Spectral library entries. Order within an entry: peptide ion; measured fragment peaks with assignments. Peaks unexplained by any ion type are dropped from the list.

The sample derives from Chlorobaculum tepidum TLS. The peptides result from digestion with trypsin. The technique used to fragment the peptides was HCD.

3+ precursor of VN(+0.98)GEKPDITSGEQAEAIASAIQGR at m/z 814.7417
• m_z=185.128 | intensity=5 | ion=int. AI
• m_z=187.071 | intensity=9 | ion=int. GE
• m_z=200.103 | intensity=3 | ion=int. QA
• m_z=201.087 | intensity=12 | ion=int. AE
• m_z=212.103 | intensity=3 | ion=int. ASA-H2O
• m_z=213.087 | intensity=9 | ion=int. PD
• m_z=230.113 | intensity=3 | ion=int. ASA
• m_z=232.140 | intensity=8 | ion=y(2)
• m_z=240.098 | intensity=6 | ion=int. EQ-H2O
• m_z=242.149 | intensity=5 | ion=int. IQ
• m_z=258.108 | intensity=5 | ion=int. EQ
• m_z=272.124 | intensity=8 | ion=b(3)
• m_z=272.160 | intensity=4 | ion=int. IAS
• m_z=274.103 | intensity=5 | ion=int. SGE
• m_z=302.098 | intensity=6 | ion=int. N(+0.98)GE
• m_z=311.135 | intensity=3 | ion=int. EQA-H2O
• m_z=315.129 | intensity=7 | ion=int. GEQ
• m_z=326.172 | intensity=5 | ion=int. PDI
• m_z=329.146 | intensity=5 | ion=int. EQA
• m_z=343.172 | intensity=7 | ion=y(3)-NH3
• m_z=343.197 | intensity=6 | ion=int. AIAS
• m_z=360.199 | intensity=9 | ion=y(3)
• m_z=375.151 | intensity=3 | ion=int. TSGE
• m_z=383.156 | intensity=4 | ion=b(4)-H2O
• m_z=401.167 | intensity=7 | ion=b(4)
• m_z=402.164 | intensity=4 | ion=int. SGEQ
• m_z=430.193 | intensity=4 | ion=int. N(+0.98)GEK
• m_z=473.283 | intensity=16 | ion=y(4)
• m_z=529.262 | intensity=11 | ion=b(5)
• m_z=544.321 | intensity=19 | ion=y(5)
• m_z=614.789 | intensity=7 | ion=b(12)^2
• m_z=631.353 | intensity=55 | ion=y(6)
• m_z=669.813 | intensity=4 | ion=b(13)-H2O^2
• m_z=678.818 | intensity=10 | ion=b(13)^2
• m_z=684.380 | intensity=4 | ion=y(7)-H2O
• m_z=702.390 | intensity=100 | ion=y(7)
• m_z=714.337 | intensity=10 | ion=b(14)^2
• m_z=741.345 | intensity=4 | ion=b(7)
• m_z=770.349 | intensity=4 | ion=b(15)-NH3^2
• m_z=778.860 | intensity=4 | ion=b(15)^2
• m_z=826.431 | intensity=3 | ion=a(8)
• m_z=854.426 | intensity=13 | ion=b(8)
• m_z=886.511 | intensity=51 | ion=y(9)
• m_z=937.463 | intensity=5 | ion=b(9)-H2O
• m_z=955.474 | intensity=14 | ion=b(9)
• m_z=997.542 | intensity=4 | ion=y(10)-H2O
• m_z=1015.554 | intensity=35 | ion=y(10)
• m_z=1024.491 | intensity=3 | ion=b(10)-H2O
• m_z=1042.508 | intensity=9 | ion=b(10)
• m_z=1086.592 | intensity=26 | ion=y(11)
• m_z=1099.523 | intensity=7 | ion=b(11)
• m_z=1197.627 | intensity=3 | ion=y(12)-NH3
• m_z=1214.651 | intensity=4 | ion=y(12)
• m_z=1228.572 | intensity=18 | ion=b(12)
• m_z=1356.630 | intensity=7 | ion=b(13)
Confidence: 98%

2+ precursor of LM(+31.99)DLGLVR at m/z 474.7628
• m_z=185.165 | intensity=5 | ion=int. LV-CO
• m_z=201.123 | intensity=4 | ion=int. DL-CO
• m_z=213.159 | intensity=2 | ion=int. LV
• m_z=229.118 | intensity=2 | ion=int. DL
• m_z=249.126 | intensity=31 | ion=a(2)
• m_z=257.161 | intensity=7 | ion=y(2)-NH3
• m_z=270.181 | intensity=2 | ion=int. GLV
• m_z=274.187 | intensity=6 | ion=y(2)
• m_z=277.122 | intensity=32 | ion=b(2)
• m_z=279.064 | intensity=10 | ion=int. M(+31.99)D
• m_z=286.140 | intensity=7 | ion=int. DLG
• m_z=370.246 | intensity=3 | ion=y(3)-NH3
• m_z=387.272 | intensity=4 | ion=y(3)
• m_z=392.149 | intensity=24 | ion=b(3)
• m_z=399.225 | intensity=3 | ion=int. DLGL
• m_z=427.266 | intensity=3 | ion=y(4)-NH3
• m_z=444.293 | intensity=41 | ion=y(4)
• m_z=449.169 | intensity=5 | ion=int. M(+31.99)DLG
• m_z=534.256 | intensity=2 | ion=a(5)
• m_z=540.352 | intensity=2 | ion=y(5)-NH3
• m_z=544.246 | intensity=2 | ion=b(5)-H2O
• m_z=557.377 | intensity=51 | ion=y(5)
• m_z=562.256 | intensity=3 | ion=b(5)
• m_z=654.392 | intensity=2 | ion=y(6)-H2O
• m_z=655.381 | intensity=3 | ion=y(6)-NH3
• m_z=672.404 | intensity=100 | ion=y(6)
• m_z=817.428 | intensity=2 | ion=y(7)-H2O
• m_z=818.414 | intensity=2 | ion=y(7)-NH3
• m_z=835.434 | intensity=97 | ion=y(7)
Confidence: 90%

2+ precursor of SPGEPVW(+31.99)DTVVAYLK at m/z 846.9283
• m_z=185.092 | intensity=57 | ion=b(2)
• m_z=224.103 | intensity=33 | ion=b(3)-H2O
• m_z=242.113 | intensity=100 | ion=b(3)
• m_z=260.197 | intensity=50 | ion=y(2)
• m_z=284.124 | intensity=79 | ion=int. PGE
• m_z=343.161 | intensity=69 | ion=a(4)
• m_z=371.156 | intensity=68 | ion=b(4)
• m_z=415.197 | intensity=50 | ion=int. PVW(+31.99)
• m_z=423.260 | intensity=25 | ion=y(3)
• m_z=494.297 | intensity=38 | ion=y(4)
• m_z=530.226 | intensity=34 | ion=int. PVW(+31.99)D
• m_z=593.366 | intensity=16 | ion=y(5)
• m_z=661.852 | intensity=38 | ion=y(11)^2
• m_z=730.337 | intensity=34 | ion=int. PVW(+31.99)DTV
• m_z=908.505 | intensity=24 | ion=y(8)
• m_z=1100.494 | intensity=24 | ion=b(10)
• m_z=1126.577 | intensity=20 | ion=y(9)
• m_z=1127.584 | intensity=26 | ion=y(9) iso1
• m_z=1225.650 | intensity=31 | ion=y(10)
• m_z=1322.701 | intensity=56 | ion=y(11)
• m_z=1323.703 | intensity=66 | ion=y(11) iso1
Confidence: 90%